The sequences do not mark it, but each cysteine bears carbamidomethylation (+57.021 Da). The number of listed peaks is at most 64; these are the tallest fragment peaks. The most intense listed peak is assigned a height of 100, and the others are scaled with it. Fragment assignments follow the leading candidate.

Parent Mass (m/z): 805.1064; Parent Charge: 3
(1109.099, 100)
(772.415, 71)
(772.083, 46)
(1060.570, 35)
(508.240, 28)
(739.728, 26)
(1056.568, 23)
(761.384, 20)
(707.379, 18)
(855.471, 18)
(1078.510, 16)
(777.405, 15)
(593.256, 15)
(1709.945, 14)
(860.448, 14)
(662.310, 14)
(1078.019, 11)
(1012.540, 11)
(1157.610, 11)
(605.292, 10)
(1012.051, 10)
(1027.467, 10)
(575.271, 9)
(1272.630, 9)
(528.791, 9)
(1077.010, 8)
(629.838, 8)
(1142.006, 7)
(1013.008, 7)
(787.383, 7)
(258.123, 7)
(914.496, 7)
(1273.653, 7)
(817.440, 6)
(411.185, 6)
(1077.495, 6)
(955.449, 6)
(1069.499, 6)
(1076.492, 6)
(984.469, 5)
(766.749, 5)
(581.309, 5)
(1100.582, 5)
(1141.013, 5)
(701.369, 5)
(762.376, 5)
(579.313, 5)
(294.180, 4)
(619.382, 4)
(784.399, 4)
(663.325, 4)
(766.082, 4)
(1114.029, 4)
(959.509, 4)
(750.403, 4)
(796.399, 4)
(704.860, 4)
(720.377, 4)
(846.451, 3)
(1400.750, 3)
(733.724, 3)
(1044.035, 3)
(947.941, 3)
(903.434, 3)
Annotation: 575.271 is y(6) | 662.310 is y(7) | 761.384 is y(8) | 860.448 is y(9) | 959.509 is y(10) | 1056.568 is y(11) | 528.791 is y(11) 2+ | 1157.610 is y(12) | 579.313 is y(12) 2+ | 1272.630 is y(13) | 1400.750 is y(14) | 750.403 is y(15) 2+ | 1709.945 is y(17) | 855.471 is y(17) 2+ | 1012.051 is y(20) 2+ | 1060.570 is y(21) 2+ | 707.379 is y(21) 3+ | 1109.099 is y(22) 2+ | 739.728 is y(22) 3+ | 772.083 is y(23) 3+ | 294.180 is b(3) | 914.496 is b(9) | 1012.540 is b(21) 2+ | 1100.582 is y(22)-NH3 2+ | 411.185 is PPTD internal | 508.240 is PPPTD internal | 605.292 is PPPPTD internal | 772.415 is y(23) 3+ iso1
Rank 1: VPPPPTDPIVKDTPVVVSGGANEK (confidence 99%)
Modified residues: none
Elemental formula: C108H177N27O35
Explained intensity: 70%

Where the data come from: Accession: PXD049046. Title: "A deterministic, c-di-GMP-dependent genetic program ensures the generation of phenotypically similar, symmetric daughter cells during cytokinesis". Source species: Myxococcus xanthus. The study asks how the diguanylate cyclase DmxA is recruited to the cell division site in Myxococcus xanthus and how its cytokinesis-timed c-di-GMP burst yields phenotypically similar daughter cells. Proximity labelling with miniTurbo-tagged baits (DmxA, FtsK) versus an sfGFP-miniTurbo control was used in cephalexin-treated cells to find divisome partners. Conditions of this sample: material: cells; treatment: biotin 100 µM and cephalexin 35 µg/ml; time: 4 h; medium: 1% CTT liquid medium; extract: streptavidin enrichment of biotinylated proteins, on-bead tryptic digest. Cleaved with trypsin. Peptides were fragmented with HCD and the spectra were recorded on Orbitrap Exploris 480.